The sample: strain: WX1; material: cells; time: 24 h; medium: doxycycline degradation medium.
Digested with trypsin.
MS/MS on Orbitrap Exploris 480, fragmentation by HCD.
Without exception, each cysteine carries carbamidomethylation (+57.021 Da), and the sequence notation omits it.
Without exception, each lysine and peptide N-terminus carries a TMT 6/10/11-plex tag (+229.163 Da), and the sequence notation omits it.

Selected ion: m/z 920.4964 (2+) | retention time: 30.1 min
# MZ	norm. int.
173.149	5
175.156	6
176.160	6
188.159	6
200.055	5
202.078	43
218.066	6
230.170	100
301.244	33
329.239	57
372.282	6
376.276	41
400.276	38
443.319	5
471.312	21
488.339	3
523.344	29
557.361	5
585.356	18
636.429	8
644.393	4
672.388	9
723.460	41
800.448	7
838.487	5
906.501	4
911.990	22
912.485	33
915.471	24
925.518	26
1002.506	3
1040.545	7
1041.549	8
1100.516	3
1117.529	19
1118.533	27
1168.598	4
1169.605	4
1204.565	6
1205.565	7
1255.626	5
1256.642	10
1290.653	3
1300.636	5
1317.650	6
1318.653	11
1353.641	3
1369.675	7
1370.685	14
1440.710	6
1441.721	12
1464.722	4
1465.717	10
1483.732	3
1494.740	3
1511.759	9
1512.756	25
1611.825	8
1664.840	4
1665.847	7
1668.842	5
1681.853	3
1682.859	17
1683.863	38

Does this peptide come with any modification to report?
Nope.

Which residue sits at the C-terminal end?
K = lysine.

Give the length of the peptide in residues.
13 residues long.

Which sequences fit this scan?
VAANSQDSDSLFK
Confidence: near certain, 99%

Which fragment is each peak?
230.170 tag ion; 301.244 a1; 329.239 b1; 372.282 a2; 376.276 y1; 400.276 b2; 443.319 a3; 471.312 b3; 523.344 y2; 557.361 a4; 585.356 b4; 636.429 y3; 644.393 a5; 672.388 b5; 723.460 y4; 800.448 b6; 838.487 y5; 911.990 parent-17(2+); 912.485 parent-17(2+) M+1; 915.471 b7; 925.518 y6; 1002.506 b8; 1040.545 y7; 1041.549 y7 M+1; 1100.516 b9-17; 1117.529 b9; 1168.598 y8; 1169.605 y8 M+1; 1204.565 b10; 1205.565 b10 M+1; 1255.626 y9; 1317.650 b11; 1369.675 y10; 1440.710 y11; 1464.722 b12; 1494.740 y12-17; 1511.759 y12

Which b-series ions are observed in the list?
b1, b2, b3, b4, b5, b6, b7, b8, b9, b10, b11 and b12.

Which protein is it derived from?
Tetratricopeptide repeat protein (EU348_01945, A0A411DI06, Chryseobacterium indologenes), residues 422 to 434.

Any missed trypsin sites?
Missed cleavages: none.